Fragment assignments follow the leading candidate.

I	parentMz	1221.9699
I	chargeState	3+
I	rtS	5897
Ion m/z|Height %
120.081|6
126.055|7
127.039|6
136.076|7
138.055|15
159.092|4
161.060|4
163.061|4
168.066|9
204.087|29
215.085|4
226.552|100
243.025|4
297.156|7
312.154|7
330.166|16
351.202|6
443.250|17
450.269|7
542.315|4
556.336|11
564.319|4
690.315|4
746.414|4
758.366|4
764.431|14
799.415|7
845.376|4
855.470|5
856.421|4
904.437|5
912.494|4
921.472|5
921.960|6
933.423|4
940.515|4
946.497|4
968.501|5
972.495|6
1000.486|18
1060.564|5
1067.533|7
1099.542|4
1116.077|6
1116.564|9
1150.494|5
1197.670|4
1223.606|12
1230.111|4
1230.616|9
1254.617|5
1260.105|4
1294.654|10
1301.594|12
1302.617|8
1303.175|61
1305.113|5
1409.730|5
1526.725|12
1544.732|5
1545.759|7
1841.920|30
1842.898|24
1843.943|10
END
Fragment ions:
| m/z | ion |
|---|---|
| 1303.175 | y27++ |
| 1841.920 | y19+ |
| 443.250 | b4+ |
| 330.166 | b3+ |
| 1526.725 | y16-H2O+ |
| 1301.594 | y13+ |
| 556.336 | b5+ |
| 1294.654 | y27-NH3++ |
| 312.154 | b3-H2O+ |
| 450.269 | int PPGVV |
| 1545.759 | y32-H2O++ |
| 351.202 | int PPGV |
| 120.081 | immonium F |
| 1544.732 | y16+ |
| 1254.617 | y26++ |
| 855.470 | b8+ |
| 921.472 | y19++ |
| 912.494 | b9+ |
| 845.376 | y7+ |
Best match: LSELIVEAGFPPGVVNTVPSLGSVGGAALSSHMDIDK [0.90]
Formula: C162H263N41O53S
Calculated mass: 3662.8866 Da
Share of listed intensity explained: 36%
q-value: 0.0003
From protein: Aldehyde dehydrogenase domain-containing protein (FOMPIDRAFT_1168103, S8DXK2)
Measured neutral mass: 3662.888 Da

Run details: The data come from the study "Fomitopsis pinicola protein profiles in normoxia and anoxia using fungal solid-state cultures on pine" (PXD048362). The sample under study is from Fomitopsis pinicola. Cleavage enzyme: trypsin. The instrument was Orbitrap Exploris 480.